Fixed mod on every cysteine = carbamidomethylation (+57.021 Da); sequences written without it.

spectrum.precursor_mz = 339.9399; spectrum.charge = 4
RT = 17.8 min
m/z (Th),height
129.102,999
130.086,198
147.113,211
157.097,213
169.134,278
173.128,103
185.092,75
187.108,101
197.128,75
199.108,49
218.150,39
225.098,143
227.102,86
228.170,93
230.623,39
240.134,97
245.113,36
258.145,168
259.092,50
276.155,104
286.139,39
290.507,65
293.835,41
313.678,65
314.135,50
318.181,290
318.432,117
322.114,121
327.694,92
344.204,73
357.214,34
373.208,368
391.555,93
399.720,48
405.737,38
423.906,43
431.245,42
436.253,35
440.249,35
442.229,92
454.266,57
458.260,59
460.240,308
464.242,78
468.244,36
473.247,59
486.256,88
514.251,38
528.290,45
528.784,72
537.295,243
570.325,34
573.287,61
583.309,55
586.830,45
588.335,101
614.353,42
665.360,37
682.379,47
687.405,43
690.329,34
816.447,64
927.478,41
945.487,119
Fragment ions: y(1)-18 at 129.102, y(3) at 373.208, y(4) at 460.240, y(11)^4 at 318.181, int. PV-28 at 169.134, y(9)^2 at 537.295, a(2) at 157.097, y(1) at 147.113, y(1)-17 at 130.086, y(2)-18 at 258.145, y(8) at 945.487, y(11)^4 M+1 at 318.432, y(2) at 276.155, y(5) at 588.335, y(3)^2 at 187.108, int. VK at 228.170, y(10)^3 at 391.555, y(4)-18 at 442.229, int. VKEE at 486.256, int. PE at 227.102, y(8)-18^2 at 464.242, int. PV at 197.128, b(2) at 185.092, y(6)^2 at 344.204, y(9)-17^2 at 528.784, y(7) at 816.447, y(8)^2 at 473.247, int. PVKE at 454.266, int. PVKEE at 583.309, int. SPE at 314.135, int. EE at 259.092, int. PE-28 at 199.108, y(7)-18^2 at 399.720, int. PVKEEV at 682.379, y(9)-18^2 at 528.290, y(10)^2 at 586.830, y(6) at 687.405, y(11)^3 at 423.906, y(8)-18 at 927.478, y(4)^2 at 230.623, b(8)-18^2 at 440.249, y(5)-18 at 570.325, int. VKE at 357.214
ID: SPVKEEVKSPEK (99%)
PTMs: none; Calculated monoisotopic mass: 1355.7296 Da; Share of listed intensity explained: 81%; Residues the ladder does not order: none

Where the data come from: organism=Homo sapiens. Sample conditions: clinical group: histologically normal; time: adult; material: spinal cord; extract: basic reversed-phase peptide fractionation; method: basic reversed-phase fractionation, LTQ Orbitrap Elite; fraction: 10. Proteins were digested with trypsin. For these spectra the fragmentation method was HCD.